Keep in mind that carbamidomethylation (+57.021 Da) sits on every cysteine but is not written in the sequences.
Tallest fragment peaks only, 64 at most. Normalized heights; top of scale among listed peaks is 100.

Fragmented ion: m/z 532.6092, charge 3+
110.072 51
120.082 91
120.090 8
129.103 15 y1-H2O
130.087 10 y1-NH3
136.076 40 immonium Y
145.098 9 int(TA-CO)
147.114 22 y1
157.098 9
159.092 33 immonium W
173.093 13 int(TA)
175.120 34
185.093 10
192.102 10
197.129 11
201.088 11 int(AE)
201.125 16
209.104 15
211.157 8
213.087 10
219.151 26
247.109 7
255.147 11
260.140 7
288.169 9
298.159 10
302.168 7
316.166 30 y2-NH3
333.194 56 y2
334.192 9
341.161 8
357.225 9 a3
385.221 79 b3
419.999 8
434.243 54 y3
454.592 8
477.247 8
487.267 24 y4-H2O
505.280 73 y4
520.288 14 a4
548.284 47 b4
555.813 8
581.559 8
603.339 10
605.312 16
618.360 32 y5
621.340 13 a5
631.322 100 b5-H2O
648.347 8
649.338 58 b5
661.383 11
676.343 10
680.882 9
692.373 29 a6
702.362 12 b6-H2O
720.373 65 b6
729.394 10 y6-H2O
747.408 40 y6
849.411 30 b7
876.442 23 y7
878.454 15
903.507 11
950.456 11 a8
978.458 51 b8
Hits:
  RVEYTAEEIATWK [99%]
PTMs: none
Formula: C72H110N18O23
Calculated mass: 1594.7991 Da
Precursor error: +4.2 ppm
Share of listed intensity explained: 67%
From protein: Tyrosine 3-monooxygenase (TH, P07101)
Species: Homo sapiens
Order taken from the database: R1-E3

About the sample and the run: This one is from Homo sapiens. Note that fragmentation was by HCD.